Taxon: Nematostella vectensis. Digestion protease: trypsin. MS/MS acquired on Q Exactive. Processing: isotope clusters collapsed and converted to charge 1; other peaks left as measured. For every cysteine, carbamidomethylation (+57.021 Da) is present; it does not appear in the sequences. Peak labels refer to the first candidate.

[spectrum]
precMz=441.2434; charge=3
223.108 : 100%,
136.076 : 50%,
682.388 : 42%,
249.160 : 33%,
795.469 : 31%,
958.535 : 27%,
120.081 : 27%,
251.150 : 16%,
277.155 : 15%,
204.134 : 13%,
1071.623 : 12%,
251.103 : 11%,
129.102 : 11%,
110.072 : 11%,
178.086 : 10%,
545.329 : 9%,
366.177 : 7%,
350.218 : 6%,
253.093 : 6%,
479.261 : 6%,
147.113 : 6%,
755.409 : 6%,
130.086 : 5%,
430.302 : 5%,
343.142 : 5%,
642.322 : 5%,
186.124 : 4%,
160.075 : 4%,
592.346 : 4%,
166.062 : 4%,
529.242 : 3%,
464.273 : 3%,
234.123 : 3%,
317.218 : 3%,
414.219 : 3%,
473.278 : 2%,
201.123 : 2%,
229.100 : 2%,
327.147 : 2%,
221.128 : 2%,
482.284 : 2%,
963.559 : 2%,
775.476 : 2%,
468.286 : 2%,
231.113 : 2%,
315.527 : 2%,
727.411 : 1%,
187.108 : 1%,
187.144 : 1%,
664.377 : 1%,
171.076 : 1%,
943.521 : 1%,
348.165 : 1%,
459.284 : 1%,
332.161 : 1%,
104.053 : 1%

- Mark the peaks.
  147.113 -> y1; 204.134 -> y2; 317.218 -> y3; 430.302 -> y4; 545.329 -> y5; 682.388 -> y6; 795.469 -> y7; 958.535 -> y8; 1071.623 -> y9; 251.103 -> b2; 129.102 -> y1-H2O; 130.086 -> y1-NH3; 186.124 -> y2-H2O; 187.108 -> y2-NH3; 664.377 -> y6-H2O; 223.108 -> a2; 249.160 -> int(YI-CO); 251.150 -> int(LH); 253.093 -> int(HD); 277.155 -> int(YI); 366.177 -> int(LHD); 479.261 -> int(LHDL); 529.242 -> int(YLHD); 110.072 -> imm H; 136.076 -> imm Y

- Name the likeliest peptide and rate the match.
  SYIYLHDLLGK 99%

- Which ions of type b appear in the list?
  b2.